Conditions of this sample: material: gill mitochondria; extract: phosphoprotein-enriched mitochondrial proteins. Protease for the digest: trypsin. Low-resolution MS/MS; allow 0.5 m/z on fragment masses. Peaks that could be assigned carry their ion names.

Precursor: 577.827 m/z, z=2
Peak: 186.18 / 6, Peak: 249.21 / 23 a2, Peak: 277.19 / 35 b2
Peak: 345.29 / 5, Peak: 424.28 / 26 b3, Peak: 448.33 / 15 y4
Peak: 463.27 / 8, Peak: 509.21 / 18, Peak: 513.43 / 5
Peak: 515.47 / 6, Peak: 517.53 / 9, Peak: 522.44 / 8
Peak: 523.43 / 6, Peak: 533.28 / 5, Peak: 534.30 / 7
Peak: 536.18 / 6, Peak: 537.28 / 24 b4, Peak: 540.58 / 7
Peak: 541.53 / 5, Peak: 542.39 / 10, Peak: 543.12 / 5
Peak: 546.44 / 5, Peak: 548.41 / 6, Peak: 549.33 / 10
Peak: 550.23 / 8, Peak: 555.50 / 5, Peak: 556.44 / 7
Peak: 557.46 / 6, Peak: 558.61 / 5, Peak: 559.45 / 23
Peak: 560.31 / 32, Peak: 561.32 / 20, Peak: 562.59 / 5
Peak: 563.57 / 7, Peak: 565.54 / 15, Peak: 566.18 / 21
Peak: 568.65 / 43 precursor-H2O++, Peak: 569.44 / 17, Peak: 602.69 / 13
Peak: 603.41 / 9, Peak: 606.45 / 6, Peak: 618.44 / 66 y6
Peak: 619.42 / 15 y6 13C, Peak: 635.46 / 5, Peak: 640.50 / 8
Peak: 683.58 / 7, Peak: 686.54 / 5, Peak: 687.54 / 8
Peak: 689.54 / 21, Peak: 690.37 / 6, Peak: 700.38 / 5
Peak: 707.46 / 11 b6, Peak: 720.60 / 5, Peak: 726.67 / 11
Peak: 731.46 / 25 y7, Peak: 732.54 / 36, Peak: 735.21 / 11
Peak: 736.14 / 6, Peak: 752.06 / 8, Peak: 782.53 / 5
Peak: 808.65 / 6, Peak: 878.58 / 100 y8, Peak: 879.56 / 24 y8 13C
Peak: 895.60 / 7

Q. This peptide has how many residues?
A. It contains 10 residues.

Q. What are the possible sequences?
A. FEFLGLTLSK
Confidence: firm

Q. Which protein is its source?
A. G8 domain-containing protein (A0A8W8MA09), residues 937 to 946; number of other genes with the same peptide: 4.